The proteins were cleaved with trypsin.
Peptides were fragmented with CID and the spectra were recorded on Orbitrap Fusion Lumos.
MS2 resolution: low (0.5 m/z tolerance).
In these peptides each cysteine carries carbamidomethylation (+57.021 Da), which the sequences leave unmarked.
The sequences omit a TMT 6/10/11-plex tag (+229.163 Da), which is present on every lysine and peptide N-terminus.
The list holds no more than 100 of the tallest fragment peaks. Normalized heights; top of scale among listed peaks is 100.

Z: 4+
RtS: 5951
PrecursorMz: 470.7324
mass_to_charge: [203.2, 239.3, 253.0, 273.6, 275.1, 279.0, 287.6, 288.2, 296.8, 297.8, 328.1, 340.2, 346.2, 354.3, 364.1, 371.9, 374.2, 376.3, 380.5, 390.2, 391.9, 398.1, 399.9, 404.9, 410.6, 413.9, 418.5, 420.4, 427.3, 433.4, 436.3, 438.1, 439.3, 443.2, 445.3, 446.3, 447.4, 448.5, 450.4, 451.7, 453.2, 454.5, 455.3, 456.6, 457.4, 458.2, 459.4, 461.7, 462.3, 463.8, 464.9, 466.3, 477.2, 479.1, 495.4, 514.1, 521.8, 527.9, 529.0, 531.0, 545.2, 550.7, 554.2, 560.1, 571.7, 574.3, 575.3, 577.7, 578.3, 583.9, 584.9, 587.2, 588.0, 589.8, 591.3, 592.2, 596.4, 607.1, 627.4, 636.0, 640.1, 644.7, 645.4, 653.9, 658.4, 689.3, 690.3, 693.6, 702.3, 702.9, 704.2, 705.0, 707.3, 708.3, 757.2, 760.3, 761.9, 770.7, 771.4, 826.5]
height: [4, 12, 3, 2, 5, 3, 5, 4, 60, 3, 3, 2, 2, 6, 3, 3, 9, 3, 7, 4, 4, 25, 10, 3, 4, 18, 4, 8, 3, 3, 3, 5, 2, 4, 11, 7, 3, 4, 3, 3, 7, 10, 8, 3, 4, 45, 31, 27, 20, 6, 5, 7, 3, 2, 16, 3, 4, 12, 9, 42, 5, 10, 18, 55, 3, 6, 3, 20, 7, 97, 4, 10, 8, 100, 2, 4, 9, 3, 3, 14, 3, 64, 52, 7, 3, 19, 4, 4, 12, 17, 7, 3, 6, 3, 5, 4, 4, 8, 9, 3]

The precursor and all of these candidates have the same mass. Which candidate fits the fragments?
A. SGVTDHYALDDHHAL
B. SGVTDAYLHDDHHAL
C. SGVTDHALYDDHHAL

A, which is SGVTDHYALDDHHAL. The counts of b and y ions that match are 32 for A, 26 for B and 28 for C.

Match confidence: secure, 99%
Fragment ions: 203.2 [y2], 239.3 [y4²⁺], 296.8 [y5²⁺], 340.2 [y3], 374.2 [b2], 398.1 [y10³⁺], 413.9 [b6²⁺], 445.3 [a3], 477.2 [y4], 495.4 [b7²⁺], 527.9 [y9²⁺], 531.0 [b8²⁺], 560.1 [b13³⁺], 583.9 [b14³⁺], 587.2 [b9²⁺ or y10-H2O²⁺], 592.2 [y5], 596.4 [y10²⁺], 636.0 [b10-H2O²⁺], 644.7 [b10²⁺], 689.3 [b5], 690.3 [b5 isotope], 702.3 [b11²⁺], 707.3 [y6], 708.3 [y6 isotope], 771.4 [b12²⁺], 826.5 [b6]